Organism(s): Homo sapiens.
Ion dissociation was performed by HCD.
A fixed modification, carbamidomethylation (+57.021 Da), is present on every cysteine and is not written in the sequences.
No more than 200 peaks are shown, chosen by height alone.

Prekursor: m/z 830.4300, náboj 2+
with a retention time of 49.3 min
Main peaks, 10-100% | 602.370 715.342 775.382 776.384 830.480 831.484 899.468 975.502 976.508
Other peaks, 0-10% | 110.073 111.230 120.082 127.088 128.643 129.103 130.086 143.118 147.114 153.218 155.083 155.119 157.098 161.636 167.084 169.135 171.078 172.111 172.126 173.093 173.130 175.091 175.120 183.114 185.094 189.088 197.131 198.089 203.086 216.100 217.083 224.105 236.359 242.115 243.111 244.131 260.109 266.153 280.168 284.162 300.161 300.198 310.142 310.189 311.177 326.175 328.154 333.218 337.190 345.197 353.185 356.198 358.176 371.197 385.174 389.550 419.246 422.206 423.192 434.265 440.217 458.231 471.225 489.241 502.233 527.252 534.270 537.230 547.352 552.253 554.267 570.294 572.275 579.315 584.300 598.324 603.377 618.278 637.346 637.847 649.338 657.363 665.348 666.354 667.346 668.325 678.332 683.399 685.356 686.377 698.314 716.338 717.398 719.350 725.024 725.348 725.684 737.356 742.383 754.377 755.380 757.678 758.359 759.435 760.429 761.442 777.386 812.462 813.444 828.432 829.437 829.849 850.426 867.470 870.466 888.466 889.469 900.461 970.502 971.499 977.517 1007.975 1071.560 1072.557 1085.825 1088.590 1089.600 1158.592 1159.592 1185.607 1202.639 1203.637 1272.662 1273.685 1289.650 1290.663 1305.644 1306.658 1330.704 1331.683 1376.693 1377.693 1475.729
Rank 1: SPVSSNLSIPGSDIMR [high]
Calculated monoisotopic mass: 1658.8298 Da | Bond coverage: 12 of 15 | Source protein: Tyrosine-protein phosphatase non-receptor type 14 (PTPN14, Q15678) | Taxon: Homo sapiens | Stretches of unproven order: S1-P2, G11-S12, I14-M15
Marked peaks: 127.088 internal PG-CO, 155.083 internal PG, 157.098 a2, 167.084 b2-H2O, 169.135 internal PV-CO, 175.120 y1, 185.094 b2, 197.131 internal PV, 224.105 internal PGS-H2O, 242.115 internal PGS, 266.153 b3-H2O, 284.162 b3, 353.185 b4-H2O, 371.197 b4, 419.246 y3, 440.217 b5-H2O, 458.231 b5, 534.270 y4, 554.267 b6-H2O, 572.275 b6, 598.324 internal PVSSNL, 657.363 a7, 667.346 b7-H2O, 668.325 b7-NH3, 678.332 y6, 685.356 b7, 754.377 b8-H2O, 755.380 b8-H2O+i, 758.359 y7-NH3, 775.382 y7, 776.384 y7+i, 777.386 y7+2i, 867.470 b9-H2O, 870.466 y8-H2O, 888.466 y8, 889.469 y8+i, 975.502 y9, 976.508 y9+i, 977.517 y9+2i, 1071.560 y10-NH3, 1072.557 y10-NH3+i, 1088.590 y10, 1089.600 y10+i, 1185.607 y11-NH3, 1202.639 y11, 1203.637 y11+i, 1289.650 y12, 1290.663 y12+i, 1376.693 y13, 1377.693 y13+i